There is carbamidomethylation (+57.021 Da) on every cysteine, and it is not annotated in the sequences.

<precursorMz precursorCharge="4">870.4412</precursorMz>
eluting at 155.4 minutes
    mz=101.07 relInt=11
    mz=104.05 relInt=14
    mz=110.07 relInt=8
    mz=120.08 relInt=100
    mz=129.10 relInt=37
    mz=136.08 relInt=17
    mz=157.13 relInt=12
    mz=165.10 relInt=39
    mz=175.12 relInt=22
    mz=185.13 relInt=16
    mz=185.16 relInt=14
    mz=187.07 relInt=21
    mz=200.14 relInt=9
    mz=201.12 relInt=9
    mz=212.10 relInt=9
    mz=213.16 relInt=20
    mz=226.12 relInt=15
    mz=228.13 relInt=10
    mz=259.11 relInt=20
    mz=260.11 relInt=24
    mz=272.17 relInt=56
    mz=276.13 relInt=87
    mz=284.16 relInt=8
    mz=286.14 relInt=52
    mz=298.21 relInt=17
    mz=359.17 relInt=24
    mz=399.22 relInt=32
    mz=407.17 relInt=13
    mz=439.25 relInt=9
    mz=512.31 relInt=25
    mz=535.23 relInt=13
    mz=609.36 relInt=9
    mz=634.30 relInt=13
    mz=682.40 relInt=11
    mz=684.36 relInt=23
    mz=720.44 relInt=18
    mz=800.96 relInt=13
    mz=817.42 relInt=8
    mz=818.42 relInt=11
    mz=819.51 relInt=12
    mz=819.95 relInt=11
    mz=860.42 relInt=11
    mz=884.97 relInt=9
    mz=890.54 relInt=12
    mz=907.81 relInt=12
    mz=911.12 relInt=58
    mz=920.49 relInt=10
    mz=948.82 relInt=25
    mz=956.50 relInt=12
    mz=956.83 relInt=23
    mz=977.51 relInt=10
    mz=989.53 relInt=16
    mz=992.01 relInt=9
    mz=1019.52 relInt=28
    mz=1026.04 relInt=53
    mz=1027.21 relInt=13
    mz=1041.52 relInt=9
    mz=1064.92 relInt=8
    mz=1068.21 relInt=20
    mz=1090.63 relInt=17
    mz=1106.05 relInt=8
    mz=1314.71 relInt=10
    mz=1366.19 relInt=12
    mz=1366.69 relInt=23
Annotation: 175.12 (y1 +R), 720.44 (y6), 819.51 (y7 +V), 890.54 (y8 +A), 1090.63 (y10 +AE), 800.96 (y15 2+), 1366.19 (y25 2+), 911.12 (y25 3+), 948.82 (y26 3+ +L), 1068.21 (y29 3+ +MQV), 276.13 (b2 +FQ), 407.17 (b3 +M), 535.23 (b4 +Q), 634.30 (b5 +V), 259.11 (b2-NH3), 359.17 (internal MQV), 101.07 (imm Q), 104.05 (imm M), 110.07 (imm H), 120.08 (imm F), 1366.69 (y25 2+ isotope)
Sequence: FQMQVLPQCGHAVHEDAPDKVAEAVATFLIR picked at isotope +1
Confidence in the match: 90%
Alternative assignments: none
Modifications: only the fixed ones
Formula: C154H241N43O45S2
Monoisotopic mass: 3476.7333 Da
Share of listed intensity explained: 41%
Bonds covered: 11 of 30
Taxon: Homo sapiens
Measured neutral mass: 3477.736 Da (M+1 peak)
Order not fixed by the main ion series: F1-Q2, P7-D16, A17-V21, A22-E23, A26-I30

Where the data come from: Organism: Homo sapiens. Proteins were cut into peptides with trypsin. The fragmentation method was HCD.